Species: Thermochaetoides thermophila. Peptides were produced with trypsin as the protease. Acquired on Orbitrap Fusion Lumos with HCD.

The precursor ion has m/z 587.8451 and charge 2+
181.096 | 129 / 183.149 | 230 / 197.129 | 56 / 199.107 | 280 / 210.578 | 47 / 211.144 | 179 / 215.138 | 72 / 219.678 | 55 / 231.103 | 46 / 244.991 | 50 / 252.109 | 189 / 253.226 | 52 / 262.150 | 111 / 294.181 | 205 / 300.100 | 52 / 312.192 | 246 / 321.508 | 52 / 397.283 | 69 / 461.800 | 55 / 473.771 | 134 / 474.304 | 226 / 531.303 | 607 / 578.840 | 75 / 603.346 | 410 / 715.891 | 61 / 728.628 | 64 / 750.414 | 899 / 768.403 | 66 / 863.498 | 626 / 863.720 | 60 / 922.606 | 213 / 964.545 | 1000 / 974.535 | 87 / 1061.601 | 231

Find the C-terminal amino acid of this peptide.
R (arginine).

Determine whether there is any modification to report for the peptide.
Nope.

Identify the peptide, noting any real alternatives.
LPTLFEVLSR
Probability correct: 99%
Other candidates: none close

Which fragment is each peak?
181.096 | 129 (internal PT-H2O) / 183.149 | 230 (a(2)) / 197.129 | 56 (internal TL-H2O) / 199.107 | 280 (internal PT) / 210.578 | 47 (none) / 211.144 | 179 (b(2)) / 215.138 | 72 (internal TL) / 219.678 | 55 (none) / 231.103 | 46 (none) / 244.991 | 50 (none) / 252.109 | 189 (none) / 253.226 | 52 (none) / 262.150 | 111 (y(2)) / 294.181 | 205 (b(3)-H2O) / 300.100 | 52 (none) / 312.192 | 246 (b(3)) / 321.508 | 52 (none) / 397.283 | 69 (none) / 461.800 | 55 (none) / 473.771 | 134 (y(8)-H2O++) / 474.304 | 226 (y(4)) / 531.303 | 607 (y(9)++) / 578.840 | 75 (parent-H2O++) / 603.346 | 410 (y(5)) / 715.891 | 61 (none) / 728.628 | 64 (none) / 750.414 | 899 (y(6)) / 768.403 | 66 (none) / 863.498 | 626 (y(7)) / 863.720 | 60 (none) / 922.606 | 213 (none) / 964.545 | 1000 (y(8)) / 974.535 | 87 (none) / 1061.601 | 231 (y(9))

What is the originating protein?
Putative bud site selection protein (CTHT_0059130, G0SD67, Chaetomium thermophilum), residues 27 to 36.

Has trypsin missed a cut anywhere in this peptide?
No site was missed.

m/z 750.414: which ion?
m/z 750.414: y(6), the last 6 residues (FEVLSR), charge 1+.

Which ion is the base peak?
m/z 964.545, ion y(8), the last 8 residues (TLFEVLSR), charge 1+.